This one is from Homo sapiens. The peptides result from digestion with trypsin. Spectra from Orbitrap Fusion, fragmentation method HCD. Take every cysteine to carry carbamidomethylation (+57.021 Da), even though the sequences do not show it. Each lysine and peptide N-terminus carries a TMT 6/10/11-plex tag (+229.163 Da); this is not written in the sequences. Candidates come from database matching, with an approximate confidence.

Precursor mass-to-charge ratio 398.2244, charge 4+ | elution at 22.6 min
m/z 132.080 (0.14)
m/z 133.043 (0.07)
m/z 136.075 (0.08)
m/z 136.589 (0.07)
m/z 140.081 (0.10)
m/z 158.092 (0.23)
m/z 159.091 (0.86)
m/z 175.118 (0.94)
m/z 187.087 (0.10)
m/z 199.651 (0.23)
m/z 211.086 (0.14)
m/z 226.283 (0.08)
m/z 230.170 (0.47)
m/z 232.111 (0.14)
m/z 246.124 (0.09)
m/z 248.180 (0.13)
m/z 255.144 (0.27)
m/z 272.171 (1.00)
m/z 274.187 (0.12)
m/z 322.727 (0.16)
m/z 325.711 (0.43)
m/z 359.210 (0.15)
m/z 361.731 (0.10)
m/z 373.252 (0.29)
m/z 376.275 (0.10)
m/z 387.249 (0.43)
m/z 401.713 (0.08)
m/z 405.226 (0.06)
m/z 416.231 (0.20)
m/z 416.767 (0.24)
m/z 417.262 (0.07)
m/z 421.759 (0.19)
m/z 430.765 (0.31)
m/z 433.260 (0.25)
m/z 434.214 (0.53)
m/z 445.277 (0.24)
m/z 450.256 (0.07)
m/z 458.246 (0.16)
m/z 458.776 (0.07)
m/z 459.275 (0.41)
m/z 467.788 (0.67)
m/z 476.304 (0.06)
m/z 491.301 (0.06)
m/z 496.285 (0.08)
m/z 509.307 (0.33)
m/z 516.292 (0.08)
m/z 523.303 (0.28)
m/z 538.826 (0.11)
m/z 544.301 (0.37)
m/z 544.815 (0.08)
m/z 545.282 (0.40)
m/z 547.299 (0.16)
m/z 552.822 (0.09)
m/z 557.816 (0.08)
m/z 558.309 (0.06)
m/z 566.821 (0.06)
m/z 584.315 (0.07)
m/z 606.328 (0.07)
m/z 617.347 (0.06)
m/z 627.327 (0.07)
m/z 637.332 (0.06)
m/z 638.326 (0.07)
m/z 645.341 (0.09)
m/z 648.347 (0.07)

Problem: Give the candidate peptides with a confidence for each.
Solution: KGESGQSWPR
Conf.: almost certain, 99%
Other candidates: -

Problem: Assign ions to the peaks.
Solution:
y1 175.118
y2 272.171
y2++ 136.589
y3 458.246
y4 545.282
b2++ 322.727
b3++ 387.249
b4++ 430.765
b5++ 459.275
b6++ 523.303
b7++ 566.821
y1-NH3 158.092
y2-NH3 255.144
b4-H2O++ 421.759
b7-H2O++ 557.816
b7-NH3++ 558.309
Imm-W 159.091
tag ion 230.170

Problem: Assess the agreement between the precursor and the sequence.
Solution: The error is -2.7 ppm relative to the theoretical m/z of 398.2255.

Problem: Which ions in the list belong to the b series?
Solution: b2, b3, b4, b5, b6 and b7.